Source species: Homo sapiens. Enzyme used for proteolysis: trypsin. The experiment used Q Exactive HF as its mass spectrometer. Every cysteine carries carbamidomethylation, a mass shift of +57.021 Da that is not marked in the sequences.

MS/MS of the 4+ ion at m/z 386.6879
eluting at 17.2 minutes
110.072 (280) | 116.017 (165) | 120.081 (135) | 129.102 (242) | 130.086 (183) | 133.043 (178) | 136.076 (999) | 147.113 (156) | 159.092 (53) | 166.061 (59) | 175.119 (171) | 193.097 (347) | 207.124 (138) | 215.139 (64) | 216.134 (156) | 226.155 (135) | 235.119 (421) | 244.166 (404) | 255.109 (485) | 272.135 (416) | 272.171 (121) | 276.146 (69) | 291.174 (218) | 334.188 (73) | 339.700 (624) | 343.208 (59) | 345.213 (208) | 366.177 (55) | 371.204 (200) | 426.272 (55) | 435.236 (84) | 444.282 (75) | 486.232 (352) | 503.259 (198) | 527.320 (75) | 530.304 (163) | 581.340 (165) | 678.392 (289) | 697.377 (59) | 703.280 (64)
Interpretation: DRVDCGYPHVTPK (prob. 99%)
PTMs: only the fixed ones
Chemical formula: C66H102N20O21S
Calculated mass: 1542.7249 Da
Share of listed intensity explained: 77%
Organism: Homo sapiens
Neutral mass: 1542.722 Da
Residues whose order the peaks leave open: D1-R2, C5-G6
Ion assignments:
110.072 (280) [H immonium] | 116.017 (165) [none] | 120.081 (135) [none] | 129.102 (242) [y1-H2O] | 130.086 (183) [y1-NH3] | 133.043 (178) [C(cam) immonium] | 136.076 (999) [Y immonium] | 147.113 (156) [y1] | 159.092 (53) [none] | 166.061 (59) [none] | 175.119 (171) [none] | 193.097 (347) [none] | 207.124 (138) [PH-CO internal] | 215.139 (64) [none] | 216.134 (156) [none] | 226.155 (135) [y2-H2O] | 235.119 (421) [PH internal] | 244.166 (404) [y2] | 255.109 (485) [b2-NH3] | 272.135 (416) [b2] | 272.171 (121) [none] | 276.146 (69) [none] | 291.174 (218) [y5++] | 334.188 (73) [PHV internal] | 339.700 (624) [y6++] | 343.208 (59) [a3] | 345.213 (208) [y3] | 366.177 (55) [none] | 371.204 (200) [b3] | 426.272 (55) [y4-H2O] | 435.236 (84) [PHVT internal] | 444.282 (75) [y4] | 486.232 (352) [b4] | 503.259 (198) [none] | 527.320 (75) [none] | 530.304 (163) [none] | 581.340 (165) [y5] | 678.392 (289) [y6] | 697.377 (59) [none] | 703.280 (64) [b6]